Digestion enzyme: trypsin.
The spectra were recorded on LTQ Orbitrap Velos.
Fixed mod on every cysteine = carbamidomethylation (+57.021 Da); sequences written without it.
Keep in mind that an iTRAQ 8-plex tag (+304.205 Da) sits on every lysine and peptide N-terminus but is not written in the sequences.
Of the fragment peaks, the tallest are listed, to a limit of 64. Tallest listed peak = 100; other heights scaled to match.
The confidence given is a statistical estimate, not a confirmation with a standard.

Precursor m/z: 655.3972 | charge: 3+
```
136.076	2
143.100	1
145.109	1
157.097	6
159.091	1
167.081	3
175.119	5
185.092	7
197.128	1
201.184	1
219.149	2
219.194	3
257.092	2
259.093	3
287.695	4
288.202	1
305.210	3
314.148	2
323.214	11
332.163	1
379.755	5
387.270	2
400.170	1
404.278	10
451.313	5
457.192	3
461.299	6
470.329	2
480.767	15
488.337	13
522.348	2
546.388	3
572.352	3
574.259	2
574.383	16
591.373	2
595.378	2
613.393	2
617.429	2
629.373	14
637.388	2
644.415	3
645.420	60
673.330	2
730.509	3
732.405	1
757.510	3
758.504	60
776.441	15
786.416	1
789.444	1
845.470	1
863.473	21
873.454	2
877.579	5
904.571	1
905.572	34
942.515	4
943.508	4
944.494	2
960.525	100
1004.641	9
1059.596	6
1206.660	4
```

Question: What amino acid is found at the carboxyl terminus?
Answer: R = arginine.

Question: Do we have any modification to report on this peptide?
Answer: No modification to report.

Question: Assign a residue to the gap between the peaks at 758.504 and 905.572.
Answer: For a gap of 147.068, the match is phenylalanine (F), with residue mass 147.068.

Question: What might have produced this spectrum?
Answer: VGLAIFVPSFGGQVLR
ID confidence: 0.90
Could also be: -

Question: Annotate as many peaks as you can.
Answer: 157.097 [int(PS-CO)]; 167.081 [int(PS-H2O)]; 175.119 [y1]; 185.092 [int(PS)]; 197.128 [int(VP)]; 288.202 [y2]; 305.210 [tag ion]; 387.270 [y3]; 404.278 [b1]; 461.299 [b2]; 480.767 [y9^2+]; 546.388 [a3]; 572.352 [y5]; 574.259 [int(PSFGGQ)]; 574.383 [b3]; 617.429 [a4]; 629.373 [y6]; 645.420 [b4]; 730.509 [a5]; 758.504 [b5]; 776.441 [y7]; 845.470 [y8-H2O]; 863.473 [y8]; 877.579 [a6]; 905.572 [b6]; 942.515 [y9-H2O]; 943.508 [y9-NH3]; 960.525 [y9]; 1004.641 [b7]; 1059.596 [y10]; 1206.660 [y11]

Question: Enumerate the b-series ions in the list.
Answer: b1, b2, b3, b4, b5, b6 and b7.